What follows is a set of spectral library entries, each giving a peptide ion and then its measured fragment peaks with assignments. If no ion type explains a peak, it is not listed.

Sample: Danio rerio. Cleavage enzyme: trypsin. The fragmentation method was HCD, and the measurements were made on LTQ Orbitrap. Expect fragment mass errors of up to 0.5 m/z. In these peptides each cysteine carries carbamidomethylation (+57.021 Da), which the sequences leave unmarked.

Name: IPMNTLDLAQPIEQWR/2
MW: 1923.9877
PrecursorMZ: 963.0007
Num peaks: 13
175.2 231 y1
211.3 299 b2
342.4 223 b3
456.3 226 b4
557.3 228 b5
618.3 323 y4
768.3 205 b7-NH3
828.5 999 y6
829.4 601 y6+i
1027.7 371 y8
1140.6 304 y9
1255.6 488 y10
1368.8 279 y11
How sure: very high, 99%

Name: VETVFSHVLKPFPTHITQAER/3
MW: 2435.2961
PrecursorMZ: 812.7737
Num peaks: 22
175.2 282 y1
229.3 361 b2
312.1 195 b3-H2O
330.2 408 b3
411.3 185 b4-H2O
478.4 171 y8^2
604.3 453 y5
649.0 500 y11^2
670.2 455 y17^3
737.0 999 y19^3
769.5 378 y13^2
780.0 281 y20^3
807.1 718 precursor-H2O^3
887.7 323 y15^2
931.4 508 y16^2
955.4 199 y8
1004.8 402 y17^2
1052.5 300 y9
1105.0 372 y19^2
1140.5 177 b10
1169.6 169 y20^2
1296.6 493 y11
How sure: very high, 99%

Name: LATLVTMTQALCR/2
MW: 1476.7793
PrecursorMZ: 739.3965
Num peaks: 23
157.2 99 a2 or y1-H2O
175.2 75 y1
185.1 211 b2
268.2 336 b3-H2O
286.2 396 b3
335.1 153 y2
371.2 160 a4
381.3 189 b4-H2O
399.4 148 b4
448.3 63 y3
480.4 121 b5-H2O
519.2 125 y4
520.4 58 y4+i
581.4 59 b6-H2O
647.3 122 y5
748.3 263 y6
831.6 54 b8
879.4 198 y7
980.5 999 y8
1030.5 48 b10
1079.5 439 y9
1192.6 63 y10
1293.6 60 y11
How sure: very high, 99%

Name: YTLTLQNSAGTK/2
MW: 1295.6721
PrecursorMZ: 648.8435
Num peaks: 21
147.0 176 y1
237.2 491 a2
247.1 474 b2-H2O
265.1 412 b2
360.2 259 b3-H2O
461.2 152 b4-H2O
463.2 153 y5
479.3 256 b4
577.3 236 y6
705.3 533 y7
706.3 85 y7+i
818.4 738 y8
819.4 168 y8+i
919.5 999 y9
920.5 319 y9+i
1014.6 107 y10-H2O
1032.6 725 y10
1033.5 182 y10+i
1115.4 26 y11-H2O
1133.6 118 y11
1134.6 69 y11+i
How sure: very high, 99%

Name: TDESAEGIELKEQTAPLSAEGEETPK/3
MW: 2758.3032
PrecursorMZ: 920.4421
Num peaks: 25
129.1 158 y1-H2O
217.1 311 b2
244.2 277 y2
328.2 104 y3-NH3 or b3-H2O
433.2 101 b4
474.2 176 y4
579.4 657 y11^2
633.2 229 b6
656.4 148 y13-H2O^2
660.4 193 y6
729.2 159 y14^2
789.3 127 y7
841.5 128 b16-H2O^2
860.3 111 y8
947.4 458 y9
948.3 262 y9+i
979.4 210 y18^2
1064.4 452 y20^2
1128.9 257 y21^2
1157.5 999 y11
1164.5 134 y22^2
1208.2 397 b23^2
1228.6 201 y12
1272.5 225 y24^2
1329.7 110 y13
How sure: very high, 99%

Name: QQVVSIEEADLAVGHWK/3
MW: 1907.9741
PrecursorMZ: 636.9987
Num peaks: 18
130.1 637 y1-NH3
159.1 346 Imm-W
240.1 615 b2-NH3
333.2 406 y2
438.2 409 b4-NH3
455.2 356 b4
470.4 372 y3
524.3 365 b5-H2O
527.3 576 y4
626.4 584 y5
697.4 999 y6
766.4 521 b7-H2O
810.5 125 y7
925.5 805 y8
926.5 175 y8+i
996.5 272 y9
1081.5 251 b10-H2O
1125.5 220 y10
How sure: very high, 99%